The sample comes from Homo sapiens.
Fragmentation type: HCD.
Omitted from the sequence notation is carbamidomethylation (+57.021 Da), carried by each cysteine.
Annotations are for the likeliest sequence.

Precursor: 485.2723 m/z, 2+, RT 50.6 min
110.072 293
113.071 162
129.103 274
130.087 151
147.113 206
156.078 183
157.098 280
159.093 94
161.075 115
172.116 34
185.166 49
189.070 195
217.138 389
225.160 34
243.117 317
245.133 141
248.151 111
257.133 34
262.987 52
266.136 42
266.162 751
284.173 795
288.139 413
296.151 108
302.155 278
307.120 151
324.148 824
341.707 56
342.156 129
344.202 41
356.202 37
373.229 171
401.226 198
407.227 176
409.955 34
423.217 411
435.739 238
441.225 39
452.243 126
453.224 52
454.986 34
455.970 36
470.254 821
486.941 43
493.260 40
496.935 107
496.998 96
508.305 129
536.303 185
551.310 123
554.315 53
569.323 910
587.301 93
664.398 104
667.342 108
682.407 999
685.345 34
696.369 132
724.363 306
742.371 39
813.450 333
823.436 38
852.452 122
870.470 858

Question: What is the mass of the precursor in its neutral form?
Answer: Mass (neutral) 968.530 Da, computed as (m/z − 1.00728) × 2.

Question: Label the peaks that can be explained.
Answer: 147.11 is y1, 284.17 is y2, 470.25 is y3, 569.32 is y4, 682.41 is y5, 341.71 is y5++, 813.45 is y6, 407.23 is y6++, 870.47 is y7, 435.74 is y7++, 157.10 is b2, 288.14 is b3, 401.23 is b4, 823.44 is b7, 130.09 is y1-NH3, 266.16 is y2-H2O, 452.24 is y3-H2O, 453.22 is y3-NH3, 551.31 is y4-H2O, 129.10 is a2, 373.23 is a4, 161.08 is int(GM-CO), 189.07 is int(GM), 217.14 is int(ML-CO), 245.13 is int(ML), 296.15 is int(WH-CO), 302.16 is int(GML), 324.15 is int(WH), 344.20 is int(MLV), 423.22 is int(VWH), 536.30 is int(LVWH), 110.07 is imm(H), 159.09 is imm(W)

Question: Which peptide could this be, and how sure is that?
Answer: VGMLVWHK
Chance of being right: 0.99

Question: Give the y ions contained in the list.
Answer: y1, y2, y3, y4, y5, y6 and y7.

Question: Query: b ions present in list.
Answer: b2, b3, b4 and b7.

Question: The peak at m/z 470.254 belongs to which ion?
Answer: Ion y3 is the peak at m/z 470.254: the last 3 residues (WHK), charge 1+.